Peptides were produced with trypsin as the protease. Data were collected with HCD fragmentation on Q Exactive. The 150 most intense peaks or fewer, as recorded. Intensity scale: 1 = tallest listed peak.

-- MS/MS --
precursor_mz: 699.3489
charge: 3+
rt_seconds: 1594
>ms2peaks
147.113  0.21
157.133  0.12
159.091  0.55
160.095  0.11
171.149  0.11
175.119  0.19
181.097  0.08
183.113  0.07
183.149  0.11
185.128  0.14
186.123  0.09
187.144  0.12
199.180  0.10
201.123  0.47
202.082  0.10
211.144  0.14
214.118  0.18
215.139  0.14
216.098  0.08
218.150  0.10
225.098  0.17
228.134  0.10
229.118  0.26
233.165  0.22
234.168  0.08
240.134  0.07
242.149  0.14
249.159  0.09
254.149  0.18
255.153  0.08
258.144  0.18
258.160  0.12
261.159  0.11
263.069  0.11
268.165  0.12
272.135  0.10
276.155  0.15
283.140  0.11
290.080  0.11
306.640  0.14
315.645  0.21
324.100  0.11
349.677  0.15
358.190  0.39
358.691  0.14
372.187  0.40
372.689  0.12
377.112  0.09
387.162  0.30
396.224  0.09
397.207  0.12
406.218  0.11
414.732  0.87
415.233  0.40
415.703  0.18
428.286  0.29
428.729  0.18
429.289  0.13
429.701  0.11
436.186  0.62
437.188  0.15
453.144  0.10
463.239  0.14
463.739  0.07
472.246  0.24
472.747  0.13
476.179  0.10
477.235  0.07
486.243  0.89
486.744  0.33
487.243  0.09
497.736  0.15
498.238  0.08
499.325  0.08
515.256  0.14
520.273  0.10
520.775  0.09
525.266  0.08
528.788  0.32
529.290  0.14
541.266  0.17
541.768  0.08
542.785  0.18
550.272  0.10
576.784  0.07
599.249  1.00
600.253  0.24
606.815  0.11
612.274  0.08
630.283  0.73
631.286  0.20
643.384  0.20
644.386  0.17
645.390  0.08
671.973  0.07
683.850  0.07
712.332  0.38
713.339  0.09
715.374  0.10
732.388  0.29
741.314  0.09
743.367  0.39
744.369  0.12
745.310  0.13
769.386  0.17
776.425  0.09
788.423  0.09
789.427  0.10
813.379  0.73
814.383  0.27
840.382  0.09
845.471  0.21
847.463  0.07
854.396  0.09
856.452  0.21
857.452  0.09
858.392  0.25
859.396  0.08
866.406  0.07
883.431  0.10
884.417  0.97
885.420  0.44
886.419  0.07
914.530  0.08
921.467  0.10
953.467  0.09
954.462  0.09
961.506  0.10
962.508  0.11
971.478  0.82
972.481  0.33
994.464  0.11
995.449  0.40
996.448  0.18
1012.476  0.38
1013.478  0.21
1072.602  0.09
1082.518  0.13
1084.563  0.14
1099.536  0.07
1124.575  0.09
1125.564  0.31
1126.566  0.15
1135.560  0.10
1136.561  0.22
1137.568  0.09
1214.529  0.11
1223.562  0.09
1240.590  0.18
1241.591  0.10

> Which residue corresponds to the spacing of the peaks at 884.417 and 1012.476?
Peak-to-peak difference 128.059; matches glutamine (Q), residue mass 128.059.

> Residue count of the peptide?
17 residues long.

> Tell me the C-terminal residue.
Lysine, symbol K.

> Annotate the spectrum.
y1 (147.113), TI-CO internal (187.144), DI-CO internal (201.123), TI internal (215.139), DI internal (229.118), IQ internal (242.149), y2-H2O (258.144), b2 (272.135), y2 (276.155), C[Carbamidomethyl]E internal (290.080), b5-H2O++ (306.640), b5++ (315.645), YC[Carbamidomethyl] internal (324.100), b6++ (372.187), b6++ iso1 (372.689), b3 (387.162), b7++ (428.729), y3 (436.186), IYC[Carbamidomethyl] internal (437.188), YC[Carbamidomethyl]E internal (453.144), b8-H2O++ (477.235), b8++ (486.243), b8++ iso1 (486.744), b8++ iso2 (487.243), y8-H2O++ (497.736), y8-H2O++ iso1 (498.238), b4 (515.256), b9++ (542.785), y4 (599.249), y4 iso1 (600.253), b10++ (606.815), b5-H2O (612.274), b5 (630.283), b5 iso1 (631.286), b12-H2O++ (683.850), y5 (712.332), y5 iso1 (713.339), a6 (715.374), b6 (743.367), b6 iso1 (744.369), y6 (813.379), y6 iso1 (814.383), b7 (856.452), b7 iso1 (857.452), y7-H2O (866.406), y7 (884.417), y7 iso1 (885.420), y7 iso2 (886.419), b8-H2O (953.467), b8-H2O iso1 (954.462), b8 (971.478), b8 iso1 (972.481), y8-H2O (994.464), y8-NH3 (995.449), y8-NH3 iso1 (996.448), y8 (1012.476), y8 iso1 (1013.478), b9 (1084.563), y9 (1125.564), y9 iso1 (1126.566), y10-NH3 (1223.562), y10 (1240.590), y10 iso1 (1241.591)

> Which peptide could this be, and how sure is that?
RDDKDILDIQATIYC[Carbamidomethyl]EK
Conf.: very strong, 99%

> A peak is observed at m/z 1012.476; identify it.
m/z 1012.476 is assigned as y8, that is, the last 8 residues (QATIYCEK), charge 1+.

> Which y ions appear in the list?
y1, y2, y3, y4, y5, y6, y7, y8, y9 and y10.

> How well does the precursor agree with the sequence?
Using the theoretical m/z of 699.3491, one obtains an error of -0.3 ppm.